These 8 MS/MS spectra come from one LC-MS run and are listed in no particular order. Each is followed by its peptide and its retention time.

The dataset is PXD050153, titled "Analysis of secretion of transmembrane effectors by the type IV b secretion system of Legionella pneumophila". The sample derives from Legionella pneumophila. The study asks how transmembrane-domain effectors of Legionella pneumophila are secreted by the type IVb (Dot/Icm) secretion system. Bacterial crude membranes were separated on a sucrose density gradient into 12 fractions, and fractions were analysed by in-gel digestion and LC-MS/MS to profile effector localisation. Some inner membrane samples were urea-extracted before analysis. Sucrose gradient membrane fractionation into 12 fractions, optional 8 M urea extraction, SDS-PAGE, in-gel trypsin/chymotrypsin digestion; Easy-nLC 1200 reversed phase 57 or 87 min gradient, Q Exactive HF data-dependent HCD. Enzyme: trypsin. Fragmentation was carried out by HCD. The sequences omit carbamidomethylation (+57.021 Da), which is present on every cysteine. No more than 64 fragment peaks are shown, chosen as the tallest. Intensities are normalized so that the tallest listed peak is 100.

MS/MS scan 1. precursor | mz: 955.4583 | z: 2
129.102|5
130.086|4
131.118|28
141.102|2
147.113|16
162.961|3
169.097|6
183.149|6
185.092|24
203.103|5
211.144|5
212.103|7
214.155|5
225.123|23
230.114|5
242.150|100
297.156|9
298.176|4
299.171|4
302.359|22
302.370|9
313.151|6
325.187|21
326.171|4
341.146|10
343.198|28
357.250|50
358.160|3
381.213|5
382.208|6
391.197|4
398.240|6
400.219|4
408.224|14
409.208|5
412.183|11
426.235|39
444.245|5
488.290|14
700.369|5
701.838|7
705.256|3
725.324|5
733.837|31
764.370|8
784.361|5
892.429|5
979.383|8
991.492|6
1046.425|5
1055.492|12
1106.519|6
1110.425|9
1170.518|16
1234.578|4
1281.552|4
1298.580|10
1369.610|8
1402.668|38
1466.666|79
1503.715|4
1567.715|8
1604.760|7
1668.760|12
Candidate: LQTTPAQDYQM[+15.9949]EMPIK
Probability: 99%
Not ruled out: none found
Ions assigned: 147.11 [y1 +K] | 357.25 [y3 +PI] | 488.29 [y4 +M] | 764.37 [y6 +M[+15.9949]E] | 892.43 [y7 +Q] | 1055.49 [y8 +Y] | 1170.52 [y9 +D] | 1298.58 [y10 +Q] | 1369.61 [y11 +A] | 1466.67 [y12 +P] | 733.84 [y12++] | 1567.72 [y13 +T] | 784.36 [y13++] | 1668.76 [y14 +T] | 242.15 [b2 +LQ] | 343.20 [b3 +T] | 444.25 [b4 +T] | 129.10 [y1-H2O] | 130.09 [y1-NH3] | 700.37 [y6-CH4SO] | 991.49 [y8-CH4SO] | 1106.52 [y9-CH4SO] | 1234.58 [y10-CH4SO] | 1281.55 [y10-NH3] | 1402.67 [y12-CH4SO] | 701.84 [y12-CH4SO++] | 725.32 [y12-NH3++] | 1503.72 [y13-CH4SO] | 1604.76 [y14-CH4SO] | 225.12 [b2-NH3] | 325.19 [b3-H2O] | 326.17 [b3-NH3] | 426.24 [b4-H2O] | 214.16 [a2] | 141.10 [int PA-CO] | 169.10 [int PA] | 183.15 [int PI-CO] | 185.09 [int TT-H2O] | 203.10 [int TT] | 211.14 [int PI] | 212.10 [int QT-H2O] | 230.11 [int QT] | 297.16 [int PAQ] | 412.18 [int PAQD]
Eluted at 28.3 min

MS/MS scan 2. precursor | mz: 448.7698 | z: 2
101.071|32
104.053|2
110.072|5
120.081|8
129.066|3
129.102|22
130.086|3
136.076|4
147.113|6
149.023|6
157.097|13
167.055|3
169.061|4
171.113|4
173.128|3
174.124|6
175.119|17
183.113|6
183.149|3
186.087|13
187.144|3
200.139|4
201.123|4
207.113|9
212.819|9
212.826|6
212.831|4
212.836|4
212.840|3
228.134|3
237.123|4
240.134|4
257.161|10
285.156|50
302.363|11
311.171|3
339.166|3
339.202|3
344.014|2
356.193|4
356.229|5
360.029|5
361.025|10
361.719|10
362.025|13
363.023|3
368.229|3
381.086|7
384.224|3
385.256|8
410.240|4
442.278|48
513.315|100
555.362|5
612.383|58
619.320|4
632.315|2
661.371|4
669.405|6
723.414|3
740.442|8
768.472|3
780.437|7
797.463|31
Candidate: VGQVAGPIR
Probability: 99%
Not ruled out: none found
Ions assigned: 175.12 [y1 +R] | 385.26 [y3 +PI] | 442.28 [y4 +G] | 513.32 [y5 +A] | 257.16 [y5++] | 612.38 [y6 +V] | 740.44 [y7 +Q] | 797.46 [y8 +G] | 157.10 [b2 +VG] | 285.16 [b3 +Q] | 384.22 [b4 +V] | 368.23 [y3-NH3] | 723.41 [y7-NH3] | 780.44 [y8-NH3] | 129.10 [a2] | 356.23 [a4] | 129.07 [int AG] | 171.11 [int VA] | 186.09 [int GQ] | 200.14 [int QV-CO] | 228.13 [int QV] | 339.20 [int AGPI] | 356.19 [int GQVA] | 101.07 [imm Q]
Eluted at 15.2 min

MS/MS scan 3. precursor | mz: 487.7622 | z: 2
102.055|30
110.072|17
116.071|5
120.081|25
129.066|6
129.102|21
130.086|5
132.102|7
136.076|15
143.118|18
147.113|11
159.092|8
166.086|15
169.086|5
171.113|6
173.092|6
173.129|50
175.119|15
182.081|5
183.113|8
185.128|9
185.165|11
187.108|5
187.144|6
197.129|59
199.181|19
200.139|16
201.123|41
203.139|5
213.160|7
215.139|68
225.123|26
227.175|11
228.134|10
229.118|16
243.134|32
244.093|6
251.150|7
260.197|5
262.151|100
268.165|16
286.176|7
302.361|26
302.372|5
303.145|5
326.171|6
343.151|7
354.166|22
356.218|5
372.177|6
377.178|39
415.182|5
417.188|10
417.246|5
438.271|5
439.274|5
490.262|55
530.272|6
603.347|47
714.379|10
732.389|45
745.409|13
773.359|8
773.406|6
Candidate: ELEILDSR
Probability: 99%
Not ruled out: none found
Ions assigned: 175.12 [y1 +R] | 262.15 [y2 +S] | 377.18 [y3 +D] | 490.26 [y4 +L] | 603.35 [y5 +I] | 732.39 [y6 +E] | 243.13 [b2 +EL] | 372.18 [b3 +E] | 714.38 [y6-H2O] | 225.12 [b2-H2O] | 354.17 [b3-H2O] | 102.06 [a1] | 215.14 [a2] | 199.18 [int IL-CO] | 201.12 [int LD-CO] | 227.18 [int IL] | 229.12 [int LD] | 356.22 [int LEI]
Eluted at 28.5 min

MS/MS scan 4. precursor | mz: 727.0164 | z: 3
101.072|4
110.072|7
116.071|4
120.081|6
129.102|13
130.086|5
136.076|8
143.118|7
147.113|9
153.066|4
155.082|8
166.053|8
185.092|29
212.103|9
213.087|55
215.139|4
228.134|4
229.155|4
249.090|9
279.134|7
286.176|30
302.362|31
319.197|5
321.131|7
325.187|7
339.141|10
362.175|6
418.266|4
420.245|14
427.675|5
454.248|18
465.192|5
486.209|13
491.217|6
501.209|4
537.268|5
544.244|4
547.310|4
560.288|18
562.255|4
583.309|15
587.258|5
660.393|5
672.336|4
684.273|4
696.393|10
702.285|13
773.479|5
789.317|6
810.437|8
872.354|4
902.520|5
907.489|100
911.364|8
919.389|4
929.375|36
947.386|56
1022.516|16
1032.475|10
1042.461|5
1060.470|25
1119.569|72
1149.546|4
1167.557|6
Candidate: NSHFTDSTGLPDPNLYTTAK
Probability: 99%
Not ruled out: none found
Ions assigned: 147.11 [y1 +K] | 319.20 [y3 +TA] | 420.25 [y4 +T] | 583.31 [y5 +Y] | 696.39 [y6 +L] | 810.44 [y7 +N] | 907.49 [y8 +P] | 454.25 [y8++] | 1022.52 [y9 +D] | 1119.57 [y10 +P] | 560.29 [y10++] | 339.14 [b3 +NSH] | 486.21 [b4 +F] | 587.26 [b5 +T] | 702.29 [b6 +D] | 789.32 [b7 +S] | 947.39 [b9 +TG] | 1060.47 [b10 +L] | 129.10 [y1-H2O] | 130.09 [y1-NH3] | 321.13 [b3-H2O] | 684.27 [b6-H2O] | 872.35 [b8-H2O] | 929.38 [b9-H2O] | 465.19 [b9-H2O++] | 1042.46 [b10-H2O] | 919.39 [a9] | 1032.48 [a10] | 185.09 [int PD-CO] | 212.10 [int PN] | 213.09 [int PD] | 228.13 [int NL] | 325.19 [int PNL] | 501.21 [int HFTD] | 537.27 [int PDPNL] | 110.07 [imm H] | 120.08 [imm F] | 136.08 [imm Y]
Eluted at 30.1 min

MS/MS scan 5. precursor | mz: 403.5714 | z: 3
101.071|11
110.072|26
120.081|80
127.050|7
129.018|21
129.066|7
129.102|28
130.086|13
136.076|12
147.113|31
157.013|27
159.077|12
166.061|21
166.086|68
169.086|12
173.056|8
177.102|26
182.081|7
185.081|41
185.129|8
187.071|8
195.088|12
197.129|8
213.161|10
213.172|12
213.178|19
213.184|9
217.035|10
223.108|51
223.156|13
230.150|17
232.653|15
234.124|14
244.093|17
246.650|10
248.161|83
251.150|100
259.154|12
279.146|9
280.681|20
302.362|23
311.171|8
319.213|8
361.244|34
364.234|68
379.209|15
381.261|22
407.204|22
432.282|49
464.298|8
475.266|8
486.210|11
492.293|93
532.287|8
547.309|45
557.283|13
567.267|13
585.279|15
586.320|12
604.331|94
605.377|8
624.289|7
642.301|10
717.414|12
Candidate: IHIQLGDALTK
Probability: 99%
Not ruled out: none found
Ions assigned: 147.11 [y1 +K] | 248.16 [y2 +T] | 361.24 [y3 +L] | 432.28 [y4 +A] | 547.31 [y5 +D] | 604.33 [y6 +G] | 717.41 [y7 +L] | 251.15 [b2 +IH] | 364.23 [b3 +I] | 492.29 [b4 +Q] | 246.65 [b4++] | 605.38 [b5 +L] | 129.10 [y1-H2O] | 130.09 [y1-NH3] | 230.15 [y2-H2O] | 586.32 [y6-H2O] | 475.27 [b4-NH3] | 223.16 [a2] | 464.30 [a4] | 159.08 [int DA-CO] | 173.06 [int GD] | 185.13 [int AL] | 187.07 [int DA] | 244.09 [int GDA] | 379.21 [int HIQ] | 101.07 [imm Q] | 110.07 [imm H]
Eluted at 30.2 min

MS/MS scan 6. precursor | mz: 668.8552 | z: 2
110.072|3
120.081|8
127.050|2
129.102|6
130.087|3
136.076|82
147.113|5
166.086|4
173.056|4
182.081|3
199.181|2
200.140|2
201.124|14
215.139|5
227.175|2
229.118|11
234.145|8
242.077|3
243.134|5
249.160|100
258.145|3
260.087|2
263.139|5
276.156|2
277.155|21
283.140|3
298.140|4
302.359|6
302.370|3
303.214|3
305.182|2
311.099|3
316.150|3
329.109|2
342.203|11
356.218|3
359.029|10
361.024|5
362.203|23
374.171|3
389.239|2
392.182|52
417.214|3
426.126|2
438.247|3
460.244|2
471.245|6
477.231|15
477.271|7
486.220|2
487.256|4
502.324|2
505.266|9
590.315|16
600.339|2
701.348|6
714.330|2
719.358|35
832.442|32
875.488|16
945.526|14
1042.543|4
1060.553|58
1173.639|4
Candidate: YIDLIEIDGASK
Probability: 99%
Not ruled out: none found
Ions assigned: 147.11 [y1 +K] | 234.15 [y2 +S] | 305.18 [y3 +A] | 362.20 [y4 +G] | 477.23 [y5 +D] | 590.32 [y6 +I] | 719.36 [y7 +E] | 832.44 [y8 +I] | 945.53 [y9 +L] | 1060.55 [y10 +D] | 1173.64 [y11 +I] | 277.16 [b2 +YI] | 392.18 [b3 +D] | 505.27 [b4 +L] | 129.10 [y1-H2O] | 130.09 [y1-NH3] | 701.35 [y7-H2O] | 1042.54 [y10-H2O] | 374.17 [b3-H2O] | 487.26 [b4-H2O] | 600.34 [b5-H2O] | 249.16 [a2] | 477.27 [a4] | 173.06 [int DG] | 199.18 [int LI-CO] | 201.12 [int ID-CO] | 215.14 [int IE-CO] | 227.18 [int LI] | 229.12 [int ID] | 243.13 [int IE] | 342.20 [int IDL] | 356.22 [int LIE] | 471.25 [int DLIE] | 136.08 [imm Y]
Eluted at 37.7 min

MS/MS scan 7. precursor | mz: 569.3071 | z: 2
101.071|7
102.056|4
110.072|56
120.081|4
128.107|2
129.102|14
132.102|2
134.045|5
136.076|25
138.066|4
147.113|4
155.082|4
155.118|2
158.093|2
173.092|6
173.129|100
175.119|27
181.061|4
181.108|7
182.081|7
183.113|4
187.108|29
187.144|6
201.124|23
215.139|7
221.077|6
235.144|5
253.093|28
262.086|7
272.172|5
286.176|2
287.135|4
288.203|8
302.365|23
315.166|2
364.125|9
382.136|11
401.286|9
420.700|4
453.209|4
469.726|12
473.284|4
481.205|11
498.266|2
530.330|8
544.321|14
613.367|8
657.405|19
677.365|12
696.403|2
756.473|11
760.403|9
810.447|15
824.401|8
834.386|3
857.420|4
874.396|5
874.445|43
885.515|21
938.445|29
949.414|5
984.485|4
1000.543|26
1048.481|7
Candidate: HDEVIAAGGLR
Probability: 99%
Not ruled out: none found
Ions assigned: 175.12 [y1 +R] | 288.20 [y2 +L] | 473.28 [y5 +AGG] | 544.32 [y6 +A] | 657.41 [y7 +I] | 756.47 [y8 +V] | 885.52 [y9 +E] | 1000.54 [y10 +D] | 253.09 [b2 +HD] | 382.14 [b3 +E] | 481.21 [b4 +V] | 158.09 [y1-NH3] | 364.13 [b3-H2O] | 453.21 [a4] | 102.06 [imm E] | 110.07 [imm H]
Probably mixed in: TVNM[+15.9949]M[+15.9949]ELIR/2 at m/z 569.78, with 201.12 [b2] | 315.17 [b3] | 401.29 [y3] | 530.33 [y4] | 677.37 [y5] | 824.40 [y6] | 938.45 [y7]
Eluted at 18.5 min

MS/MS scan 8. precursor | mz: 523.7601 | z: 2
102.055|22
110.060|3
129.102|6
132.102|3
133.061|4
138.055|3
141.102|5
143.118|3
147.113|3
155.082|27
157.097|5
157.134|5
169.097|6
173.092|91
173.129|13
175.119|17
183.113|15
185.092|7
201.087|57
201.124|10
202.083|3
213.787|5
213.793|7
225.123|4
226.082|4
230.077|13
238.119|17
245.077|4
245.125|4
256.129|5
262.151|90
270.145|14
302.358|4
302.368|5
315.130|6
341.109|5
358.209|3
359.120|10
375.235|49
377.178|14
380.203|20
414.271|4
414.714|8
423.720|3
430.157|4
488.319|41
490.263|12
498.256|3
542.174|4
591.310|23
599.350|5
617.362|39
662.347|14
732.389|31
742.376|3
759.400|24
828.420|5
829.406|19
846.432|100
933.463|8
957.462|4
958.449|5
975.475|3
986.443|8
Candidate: AENDEILSR
Probability: 99%
Not ruled out: none found
Ions assigned: 175.12 [y1 +R] | 262.15 [y2 +S] | 375.24 [y3 +L] | 488.32 [y4 +I] | 617.36 [y5 +E] | 732.39 [y6 +D] | 846.43 [y7 +N] | 423.72 [y7++] | 975.48 [y8 +E] | 201.09 [b2 +AE] | 315.13 [b3 +N] | 430.16 [b4 +D] | 245.13 [y2-NH3] | 358.21 [y3-NH3] | 599.35 [y5-H2O] | 828.42 [y7-H2O] | 829.41 [y7-NH3] | 414.71 [y7-H2O++] | 957.46 [y8-H2O] | 958.45 [y8-NH3] | 542.17 [b5-NH3] | 173.09 [a2] | 173.13 [int LS-CO] | 183.11 [int LS-H2O] | 201.12 [int LS] | 202.08 [int ND-CO] | 230.08 [int ND] | 245.08 [int DE] | 341.11 [int END-H2O] | 359.12 [int END] | 102.06 [imm E]
Eluted at 16.4 min